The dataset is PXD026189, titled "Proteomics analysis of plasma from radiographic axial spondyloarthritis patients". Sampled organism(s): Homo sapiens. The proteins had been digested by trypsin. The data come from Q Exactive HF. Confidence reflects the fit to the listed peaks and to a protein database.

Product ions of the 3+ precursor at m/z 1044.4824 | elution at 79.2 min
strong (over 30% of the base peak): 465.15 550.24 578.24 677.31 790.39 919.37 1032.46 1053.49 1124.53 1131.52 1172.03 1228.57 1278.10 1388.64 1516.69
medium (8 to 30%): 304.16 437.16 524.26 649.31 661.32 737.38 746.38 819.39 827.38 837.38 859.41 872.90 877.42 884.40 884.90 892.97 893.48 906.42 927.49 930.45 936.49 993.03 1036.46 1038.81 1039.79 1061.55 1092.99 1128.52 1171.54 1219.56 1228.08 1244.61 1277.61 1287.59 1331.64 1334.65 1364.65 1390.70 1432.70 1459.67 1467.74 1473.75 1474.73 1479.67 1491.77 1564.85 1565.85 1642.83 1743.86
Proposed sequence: C[Pyro-carbamidomethyl]SPHLVLSALTSDNHGATYAFSGTHYWR (confidence 70%); alternatively another sequence or form (confidence 30%)
Measured neutral mass: 3130.425 Da
Annotated peaks: 437.16 (a4) | 465.15 (b4) | 524.26 (y3) | 550.24 (a5) | 578.24 (b5) | 649.31 (a6) | 661.32 (y4) | 677.31 (b6) | 790.39 (b7) | 819.39 (y6) | 827.38 (y14++) | 859.41 (b8-H2O) | 877.42 (b8) | 884.40 (y15++) | 884.90 (y15++ isotope) | 906.42 (y7) | 930.45 (b9-H2O) | 1036.46 (y8-NH3) | 1038.81 (p-NH3+++) | 1053.49 (y8) | 1061.55 (b10) | 1124.53 (y9) | 1219.56 (y22-NH3++) | 1228.08 (y22++) | 1277.61 (y23++) | 1278.10 (y23++ isotope) | 1287.59 (y10) | 1364.65 (b13) | 1388.64 (y11) | 1459.67 (y12) | 1516.69 (y13)